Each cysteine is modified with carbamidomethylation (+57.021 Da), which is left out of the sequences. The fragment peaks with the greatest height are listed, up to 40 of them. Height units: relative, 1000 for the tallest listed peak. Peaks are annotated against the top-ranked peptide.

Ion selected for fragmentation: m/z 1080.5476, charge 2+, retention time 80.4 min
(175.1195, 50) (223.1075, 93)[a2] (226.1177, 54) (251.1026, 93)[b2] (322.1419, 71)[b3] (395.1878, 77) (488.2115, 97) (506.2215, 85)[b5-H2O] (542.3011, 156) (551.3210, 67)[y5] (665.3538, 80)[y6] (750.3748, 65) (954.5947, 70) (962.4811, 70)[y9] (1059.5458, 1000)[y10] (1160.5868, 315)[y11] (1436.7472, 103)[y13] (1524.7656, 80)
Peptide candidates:
1. SYATTISYLTPPAENAGLYK (0.90)
Formula: C99H150N22O32 | Matched intensity: 75% | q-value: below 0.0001 | Protein match: CobN/magnesium chelatase domain-containing protein (PANT1444_LOCUS16358, A0A7S0F2E2) | Measured neutral mass: 2159.081 Da

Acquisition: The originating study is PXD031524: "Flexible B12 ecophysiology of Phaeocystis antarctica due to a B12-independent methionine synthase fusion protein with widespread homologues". Source species: Phaeocystis antarctica. Tryptic digests of culture proteins; trap and C18 reverse-phase nano-LC (140 min gradient) on a Q Exactive Orbitrap, data-dependent top-10 MS2, label-free. Protein digestion was performed with trypsin. Spectra from Q Exactive.